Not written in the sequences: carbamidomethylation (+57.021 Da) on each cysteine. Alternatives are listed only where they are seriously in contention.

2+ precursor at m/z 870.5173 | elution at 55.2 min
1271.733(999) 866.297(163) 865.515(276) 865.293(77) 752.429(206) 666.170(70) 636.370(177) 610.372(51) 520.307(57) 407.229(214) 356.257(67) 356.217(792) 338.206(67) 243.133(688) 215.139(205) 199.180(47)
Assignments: y(3) = 407.229; y(4) = 520.307; y(12) = 1271.733; y(12)++ = 636.370; b(2) = 243.133; b(3) = 356.217; b(3)-H2O = 338.206; a(2) = 215.139
Sequence: ELIIPSGANLLVIPYK
Reliability: fairly high
Modifications: none | Formula: C83H138N18O22 | Calculated mass: 1739.0233 Da | Mass error: -1.9 ppm | Bond coverage: 5 of 15 | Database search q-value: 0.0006 | Source protein: Nucleolar protein 11 N-terminal domain-containing protein (NEZAVI_LOCUS8254, A0A9P0MID6) | Order not shown by the fragments: E1-L2, P5-V12, P14-K16

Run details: organism=Nezara viridula. Sample details: material: salivary glands; sex and stage: mature female; extract: soluble protein extract, trypsin digest. Protease for the digest: trypsin. Tandem mass spectra were obtained on Q Exactive Plus.